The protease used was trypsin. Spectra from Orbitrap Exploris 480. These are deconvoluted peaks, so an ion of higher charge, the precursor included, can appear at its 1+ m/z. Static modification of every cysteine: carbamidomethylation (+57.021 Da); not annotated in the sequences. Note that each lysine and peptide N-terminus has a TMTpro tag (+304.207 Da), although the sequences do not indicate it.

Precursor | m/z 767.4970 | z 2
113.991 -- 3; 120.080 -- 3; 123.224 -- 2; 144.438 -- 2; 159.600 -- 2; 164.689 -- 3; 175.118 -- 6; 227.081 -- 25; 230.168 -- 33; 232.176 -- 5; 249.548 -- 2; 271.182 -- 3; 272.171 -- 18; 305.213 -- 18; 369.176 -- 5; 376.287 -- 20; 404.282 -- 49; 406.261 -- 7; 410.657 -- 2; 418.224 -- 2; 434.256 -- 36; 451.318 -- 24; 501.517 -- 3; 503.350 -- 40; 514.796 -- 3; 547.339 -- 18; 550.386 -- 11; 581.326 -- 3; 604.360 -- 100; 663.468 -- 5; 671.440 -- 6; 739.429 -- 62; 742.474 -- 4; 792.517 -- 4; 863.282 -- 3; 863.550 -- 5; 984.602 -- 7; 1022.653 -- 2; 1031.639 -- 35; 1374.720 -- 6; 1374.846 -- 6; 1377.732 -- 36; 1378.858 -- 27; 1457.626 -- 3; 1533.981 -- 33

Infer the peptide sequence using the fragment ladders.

Precursor (2+) at m/z 767.4970: neutral mass 1532.979 Da.

y series, C-terminal end first, starting from the mass of water plus a proton (19.018):
y1 451.318: +432.300 = K(+304.21)
y2 550.386: +99.068 = V
y3 663.468: +113.082 = L/I
y4 792.517: +129.049 = E
y5 863.550: +71.033 = A
y7 1031.639: +168.089 = perhaps A + P (order unknown)
Last y -> MH+ (whole peptide): 502.35 = tentatively V + V, after taking off the terminal +304.21

Series: b; read from: N-terminus; start: a proton (1.007):
b1 404.282: +403.275 = V with the terminal +304.21
b2 503.350: +99.068 = V
b4 671.440: +168.090 = perhaps A + P (order unknown)
b5 742.474: +71.034 = A
b7 984.602: +242.128 = perhaps E + L/I (order unknown)
Subtract the last b ion from the whole peptide (MH+, less water): 531.37 = perhaps K(+304.21) + V (order unknown)

Putting the steps together: VV[168.090 Da]AELVK. This is not a full sequence. Each L may be isoleucine.

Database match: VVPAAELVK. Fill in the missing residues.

The gap of 168.090 is PA, calculated 168.090.
Total: 1532.979 Da calculated, 1532.979 Da from the precursor.

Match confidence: high, 99%
Fragment ions: y1 451.32 | y2 550.39 | y3 663.47 | y4 792.52 | y5 863.55 | y7 1031.64 | b1 404.28 | b2 503.35 | b4 671.44 | b5 742.47 | b7 984.60 | a1 376.29 | precursor 1533.98 | int. PAAE 369.18 | int. PAAELV 581.33 | intact tag 305.21